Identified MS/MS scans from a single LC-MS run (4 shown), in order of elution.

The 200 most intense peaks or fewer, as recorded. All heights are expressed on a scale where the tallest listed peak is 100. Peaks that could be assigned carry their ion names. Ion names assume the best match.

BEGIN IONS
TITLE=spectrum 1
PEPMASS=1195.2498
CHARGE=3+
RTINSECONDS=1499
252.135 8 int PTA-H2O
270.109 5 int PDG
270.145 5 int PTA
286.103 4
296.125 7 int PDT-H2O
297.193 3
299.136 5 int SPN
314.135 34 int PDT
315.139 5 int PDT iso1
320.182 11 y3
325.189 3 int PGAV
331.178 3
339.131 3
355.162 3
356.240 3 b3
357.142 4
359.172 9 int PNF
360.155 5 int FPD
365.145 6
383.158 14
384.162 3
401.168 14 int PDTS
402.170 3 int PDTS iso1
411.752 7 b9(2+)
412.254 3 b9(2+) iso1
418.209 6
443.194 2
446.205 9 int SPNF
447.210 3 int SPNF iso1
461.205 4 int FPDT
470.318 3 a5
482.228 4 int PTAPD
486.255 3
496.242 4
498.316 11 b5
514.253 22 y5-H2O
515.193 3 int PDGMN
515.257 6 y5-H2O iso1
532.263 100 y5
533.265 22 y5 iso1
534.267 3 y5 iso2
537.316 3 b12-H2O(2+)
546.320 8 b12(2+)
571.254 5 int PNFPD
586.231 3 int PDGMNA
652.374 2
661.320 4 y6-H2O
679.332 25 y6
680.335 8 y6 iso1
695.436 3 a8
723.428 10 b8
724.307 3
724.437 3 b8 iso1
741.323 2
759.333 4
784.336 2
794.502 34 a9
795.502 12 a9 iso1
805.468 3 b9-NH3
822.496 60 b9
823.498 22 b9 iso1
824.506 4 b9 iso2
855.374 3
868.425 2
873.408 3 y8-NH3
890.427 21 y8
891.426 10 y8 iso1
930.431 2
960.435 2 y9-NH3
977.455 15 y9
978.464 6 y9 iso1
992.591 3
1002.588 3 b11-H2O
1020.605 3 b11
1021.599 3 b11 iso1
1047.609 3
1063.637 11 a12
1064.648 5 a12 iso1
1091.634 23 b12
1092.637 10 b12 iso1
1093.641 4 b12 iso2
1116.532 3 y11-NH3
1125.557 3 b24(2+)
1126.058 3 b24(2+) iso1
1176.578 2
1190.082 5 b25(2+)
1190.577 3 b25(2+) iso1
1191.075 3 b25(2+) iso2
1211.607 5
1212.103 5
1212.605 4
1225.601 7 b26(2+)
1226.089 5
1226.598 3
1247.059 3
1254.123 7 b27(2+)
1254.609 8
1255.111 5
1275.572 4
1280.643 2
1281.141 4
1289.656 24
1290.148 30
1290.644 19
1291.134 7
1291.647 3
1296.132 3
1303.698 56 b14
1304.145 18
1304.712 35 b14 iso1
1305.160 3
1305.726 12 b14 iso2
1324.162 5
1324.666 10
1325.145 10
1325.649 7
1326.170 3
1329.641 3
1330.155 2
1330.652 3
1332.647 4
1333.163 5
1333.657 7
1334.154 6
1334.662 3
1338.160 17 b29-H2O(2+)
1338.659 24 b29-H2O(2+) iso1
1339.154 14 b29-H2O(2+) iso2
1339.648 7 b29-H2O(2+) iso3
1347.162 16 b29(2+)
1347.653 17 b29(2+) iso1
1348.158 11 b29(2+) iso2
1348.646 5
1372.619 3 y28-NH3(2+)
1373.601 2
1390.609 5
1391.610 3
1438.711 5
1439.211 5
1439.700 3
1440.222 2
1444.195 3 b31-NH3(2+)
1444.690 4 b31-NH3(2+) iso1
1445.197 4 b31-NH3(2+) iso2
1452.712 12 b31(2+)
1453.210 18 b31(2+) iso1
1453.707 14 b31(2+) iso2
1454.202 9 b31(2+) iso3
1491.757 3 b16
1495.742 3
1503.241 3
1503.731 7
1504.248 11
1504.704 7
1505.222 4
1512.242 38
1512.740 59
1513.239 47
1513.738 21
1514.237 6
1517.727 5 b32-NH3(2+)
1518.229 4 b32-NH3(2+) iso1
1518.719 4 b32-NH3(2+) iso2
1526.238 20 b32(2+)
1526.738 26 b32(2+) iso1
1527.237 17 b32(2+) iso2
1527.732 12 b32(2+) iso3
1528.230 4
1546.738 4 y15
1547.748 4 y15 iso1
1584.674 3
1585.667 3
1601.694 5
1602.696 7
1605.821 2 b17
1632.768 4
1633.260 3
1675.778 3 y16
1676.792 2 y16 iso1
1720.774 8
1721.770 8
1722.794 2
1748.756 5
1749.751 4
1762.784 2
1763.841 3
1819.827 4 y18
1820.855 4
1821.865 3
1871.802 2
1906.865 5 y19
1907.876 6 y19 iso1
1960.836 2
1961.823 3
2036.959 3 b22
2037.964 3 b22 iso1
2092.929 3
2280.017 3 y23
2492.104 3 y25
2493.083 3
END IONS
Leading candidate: AKRAAPGAVPTAPDGMNASGSEGREAGVSPNFPDTSL at M+1 (99%)
Order not shown by the fragments: A1-R3, P6-A8, P10-T11, P13-D14, G15-M16, G20-S21, G23-R24, P30-N31, P33-D34, T35-L37

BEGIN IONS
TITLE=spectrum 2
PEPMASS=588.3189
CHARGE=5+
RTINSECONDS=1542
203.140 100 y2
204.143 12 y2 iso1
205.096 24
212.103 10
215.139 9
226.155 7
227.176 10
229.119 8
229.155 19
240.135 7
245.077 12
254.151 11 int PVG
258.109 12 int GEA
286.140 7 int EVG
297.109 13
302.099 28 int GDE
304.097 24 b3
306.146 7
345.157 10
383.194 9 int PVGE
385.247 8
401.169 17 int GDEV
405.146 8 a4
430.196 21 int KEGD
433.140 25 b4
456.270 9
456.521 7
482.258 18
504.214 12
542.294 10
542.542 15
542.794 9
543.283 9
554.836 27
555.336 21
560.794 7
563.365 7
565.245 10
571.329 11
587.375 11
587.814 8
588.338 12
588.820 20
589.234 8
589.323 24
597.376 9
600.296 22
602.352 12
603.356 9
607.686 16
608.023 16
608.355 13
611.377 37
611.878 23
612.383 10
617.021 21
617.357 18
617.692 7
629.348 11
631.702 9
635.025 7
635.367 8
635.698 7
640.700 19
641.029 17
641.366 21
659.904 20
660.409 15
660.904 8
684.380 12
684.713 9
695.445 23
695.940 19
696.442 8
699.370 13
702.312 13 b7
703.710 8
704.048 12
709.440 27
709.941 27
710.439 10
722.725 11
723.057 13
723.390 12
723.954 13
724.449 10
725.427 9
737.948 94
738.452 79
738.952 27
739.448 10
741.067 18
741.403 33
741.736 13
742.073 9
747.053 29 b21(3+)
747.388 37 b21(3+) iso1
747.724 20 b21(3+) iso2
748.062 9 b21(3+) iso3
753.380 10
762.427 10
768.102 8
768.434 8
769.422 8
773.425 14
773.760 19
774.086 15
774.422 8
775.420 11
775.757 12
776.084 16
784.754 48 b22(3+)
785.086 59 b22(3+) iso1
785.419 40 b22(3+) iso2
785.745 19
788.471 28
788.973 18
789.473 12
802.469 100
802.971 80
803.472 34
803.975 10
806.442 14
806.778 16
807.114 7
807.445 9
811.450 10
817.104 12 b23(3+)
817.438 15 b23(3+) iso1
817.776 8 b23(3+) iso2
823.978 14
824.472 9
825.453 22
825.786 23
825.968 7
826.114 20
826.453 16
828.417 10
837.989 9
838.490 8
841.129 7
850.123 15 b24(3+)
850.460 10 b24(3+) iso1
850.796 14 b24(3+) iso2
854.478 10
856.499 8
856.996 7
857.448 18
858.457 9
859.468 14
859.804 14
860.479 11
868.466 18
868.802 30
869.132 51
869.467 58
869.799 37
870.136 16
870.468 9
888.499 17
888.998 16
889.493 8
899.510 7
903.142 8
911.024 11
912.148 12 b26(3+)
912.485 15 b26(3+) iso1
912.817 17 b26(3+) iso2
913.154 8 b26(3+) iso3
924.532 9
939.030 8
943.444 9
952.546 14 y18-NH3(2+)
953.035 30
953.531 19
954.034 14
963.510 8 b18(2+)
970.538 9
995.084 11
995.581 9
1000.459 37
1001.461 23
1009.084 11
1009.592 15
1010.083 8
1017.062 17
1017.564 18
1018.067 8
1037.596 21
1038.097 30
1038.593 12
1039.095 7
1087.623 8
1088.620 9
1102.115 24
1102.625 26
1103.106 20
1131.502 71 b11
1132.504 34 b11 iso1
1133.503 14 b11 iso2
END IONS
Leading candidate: MGDEVGIKEGDPVKRTGRIAEIPVGEAL at M+1 (90%)
Order not shown by the fragments: M1-D3, V5-I7, K8-D11, P12-R18, I19-E21, G25-E26, A27-L28

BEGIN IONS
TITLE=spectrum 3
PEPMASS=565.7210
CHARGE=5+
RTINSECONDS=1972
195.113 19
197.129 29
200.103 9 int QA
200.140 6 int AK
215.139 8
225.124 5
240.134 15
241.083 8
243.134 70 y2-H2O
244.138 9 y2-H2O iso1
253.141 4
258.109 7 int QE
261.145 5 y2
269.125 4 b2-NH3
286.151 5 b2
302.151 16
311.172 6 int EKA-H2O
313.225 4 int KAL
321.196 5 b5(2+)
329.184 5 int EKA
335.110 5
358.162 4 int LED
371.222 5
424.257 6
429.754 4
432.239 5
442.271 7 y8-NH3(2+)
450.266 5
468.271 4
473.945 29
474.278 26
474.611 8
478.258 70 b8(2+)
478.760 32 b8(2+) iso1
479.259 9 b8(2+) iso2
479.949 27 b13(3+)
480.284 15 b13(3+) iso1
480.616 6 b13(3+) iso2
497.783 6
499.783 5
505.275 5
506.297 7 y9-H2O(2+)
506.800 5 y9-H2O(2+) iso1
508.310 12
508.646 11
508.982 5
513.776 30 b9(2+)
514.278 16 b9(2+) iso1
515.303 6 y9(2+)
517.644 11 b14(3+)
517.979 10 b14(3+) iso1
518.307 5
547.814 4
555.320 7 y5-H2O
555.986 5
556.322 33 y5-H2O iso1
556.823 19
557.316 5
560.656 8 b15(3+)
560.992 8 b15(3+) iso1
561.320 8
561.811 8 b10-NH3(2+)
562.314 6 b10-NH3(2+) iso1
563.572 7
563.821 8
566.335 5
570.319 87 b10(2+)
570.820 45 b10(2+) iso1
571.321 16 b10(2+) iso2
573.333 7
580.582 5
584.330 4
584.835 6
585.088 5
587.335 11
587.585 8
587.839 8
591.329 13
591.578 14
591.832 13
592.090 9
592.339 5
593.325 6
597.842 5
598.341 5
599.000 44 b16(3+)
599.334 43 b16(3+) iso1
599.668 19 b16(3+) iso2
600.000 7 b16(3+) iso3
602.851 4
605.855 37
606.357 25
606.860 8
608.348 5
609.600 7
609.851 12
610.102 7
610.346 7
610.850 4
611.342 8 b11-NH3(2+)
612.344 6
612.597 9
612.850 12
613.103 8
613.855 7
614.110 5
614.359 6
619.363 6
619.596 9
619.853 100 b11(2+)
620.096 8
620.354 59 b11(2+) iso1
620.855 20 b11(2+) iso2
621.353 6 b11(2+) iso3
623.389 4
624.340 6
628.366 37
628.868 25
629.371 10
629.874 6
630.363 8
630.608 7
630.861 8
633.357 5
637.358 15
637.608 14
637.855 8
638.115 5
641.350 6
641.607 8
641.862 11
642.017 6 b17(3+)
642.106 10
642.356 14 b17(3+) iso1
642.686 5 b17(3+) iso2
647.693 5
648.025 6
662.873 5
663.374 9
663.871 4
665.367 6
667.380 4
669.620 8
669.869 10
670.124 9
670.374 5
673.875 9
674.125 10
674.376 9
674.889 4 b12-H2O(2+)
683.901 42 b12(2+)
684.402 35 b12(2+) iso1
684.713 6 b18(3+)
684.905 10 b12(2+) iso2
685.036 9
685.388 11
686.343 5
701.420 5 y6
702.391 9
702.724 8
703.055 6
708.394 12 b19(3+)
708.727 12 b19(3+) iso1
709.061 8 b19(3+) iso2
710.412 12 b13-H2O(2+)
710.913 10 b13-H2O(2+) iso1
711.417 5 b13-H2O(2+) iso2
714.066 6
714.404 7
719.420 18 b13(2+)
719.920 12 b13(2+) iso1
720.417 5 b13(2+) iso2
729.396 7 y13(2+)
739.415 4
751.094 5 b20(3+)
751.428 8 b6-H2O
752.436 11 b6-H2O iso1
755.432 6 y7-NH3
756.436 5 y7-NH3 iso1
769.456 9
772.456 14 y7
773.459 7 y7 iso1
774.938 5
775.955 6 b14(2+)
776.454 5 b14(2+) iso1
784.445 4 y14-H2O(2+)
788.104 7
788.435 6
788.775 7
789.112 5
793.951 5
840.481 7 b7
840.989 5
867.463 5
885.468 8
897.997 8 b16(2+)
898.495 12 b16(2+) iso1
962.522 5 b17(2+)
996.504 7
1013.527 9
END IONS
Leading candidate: ERAKRQADALVKALEDEKAKLAQEL at M+1 (99%)
Order not shown by the fragments: E1-R2, A3-R5, Q6-A7, L21-Q23, E24-L25

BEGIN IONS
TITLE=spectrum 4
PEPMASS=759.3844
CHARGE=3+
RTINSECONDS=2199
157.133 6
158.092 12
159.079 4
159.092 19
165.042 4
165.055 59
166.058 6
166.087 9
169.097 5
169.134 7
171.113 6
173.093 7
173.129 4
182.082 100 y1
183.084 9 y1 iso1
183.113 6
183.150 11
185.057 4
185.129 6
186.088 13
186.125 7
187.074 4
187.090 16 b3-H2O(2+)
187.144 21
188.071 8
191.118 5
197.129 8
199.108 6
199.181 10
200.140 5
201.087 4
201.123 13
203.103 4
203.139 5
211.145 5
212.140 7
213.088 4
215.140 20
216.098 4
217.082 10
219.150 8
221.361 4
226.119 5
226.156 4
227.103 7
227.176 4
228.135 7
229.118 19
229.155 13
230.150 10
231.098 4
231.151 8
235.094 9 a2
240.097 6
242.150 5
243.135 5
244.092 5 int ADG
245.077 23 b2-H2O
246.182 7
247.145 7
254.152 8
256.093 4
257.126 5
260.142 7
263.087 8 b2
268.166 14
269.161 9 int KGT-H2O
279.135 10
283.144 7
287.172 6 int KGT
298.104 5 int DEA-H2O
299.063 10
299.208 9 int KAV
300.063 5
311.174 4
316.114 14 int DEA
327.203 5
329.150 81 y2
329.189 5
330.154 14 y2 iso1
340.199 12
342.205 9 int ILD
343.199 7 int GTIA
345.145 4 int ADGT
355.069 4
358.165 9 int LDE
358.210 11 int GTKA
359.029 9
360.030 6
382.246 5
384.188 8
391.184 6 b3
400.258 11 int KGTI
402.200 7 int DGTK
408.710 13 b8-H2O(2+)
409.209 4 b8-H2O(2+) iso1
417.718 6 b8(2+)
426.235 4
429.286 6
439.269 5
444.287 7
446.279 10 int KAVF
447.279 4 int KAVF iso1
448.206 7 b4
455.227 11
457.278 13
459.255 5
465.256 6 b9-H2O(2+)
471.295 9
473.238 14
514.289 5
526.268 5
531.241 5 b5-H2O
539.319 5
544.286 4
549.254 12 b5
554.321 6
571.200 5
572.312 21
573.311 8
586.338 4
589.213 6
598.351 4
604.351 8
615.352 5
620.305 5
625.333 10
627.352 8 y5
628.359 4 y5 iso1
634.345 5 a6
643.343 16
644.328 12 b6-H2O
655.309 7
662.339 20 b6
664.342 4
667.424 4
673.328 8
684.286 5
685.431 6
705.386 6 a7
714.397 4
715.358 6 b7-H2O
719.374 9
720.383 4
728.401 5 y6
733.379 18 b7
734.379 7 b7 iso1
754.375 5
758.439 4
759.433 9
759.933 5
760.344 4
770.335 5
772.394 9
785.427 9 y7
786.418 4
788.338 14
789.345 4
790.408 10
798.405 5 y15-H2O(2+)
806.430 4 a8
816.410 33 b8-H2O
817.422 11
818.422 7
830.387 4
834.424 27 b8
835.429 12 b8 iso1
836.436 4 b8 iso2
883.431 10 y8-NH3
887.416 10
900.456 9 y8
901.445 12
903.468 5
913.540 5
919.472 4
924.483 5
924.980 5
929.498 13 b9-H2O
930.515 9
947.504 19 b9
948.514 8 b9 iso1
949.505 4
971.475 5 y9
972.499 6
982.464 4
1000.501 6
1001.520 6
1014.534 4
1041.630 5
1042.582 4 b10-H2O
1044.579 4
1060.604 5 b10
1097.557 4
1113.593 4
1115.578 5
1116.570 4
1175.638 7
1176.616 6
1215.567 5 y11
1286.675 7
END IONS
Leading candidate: MMKGTIATILDEADGTKAVFY at M+1 (99%)
Order not shown by the fragments: D11-E12, K17-V19

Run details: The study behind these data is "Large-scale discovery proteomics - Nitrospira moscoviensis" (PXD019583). The biological source of the sample is Nitrospira moscoviensis. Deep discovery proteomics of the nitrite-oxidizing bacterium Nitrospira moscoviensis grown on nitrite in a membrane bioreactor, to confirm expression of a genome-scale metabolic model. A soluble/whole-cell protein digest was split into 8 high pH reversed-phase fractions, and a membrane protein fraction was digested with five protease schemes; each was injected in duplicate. Protease: chymotrypsin. Recorded on Q Exactive.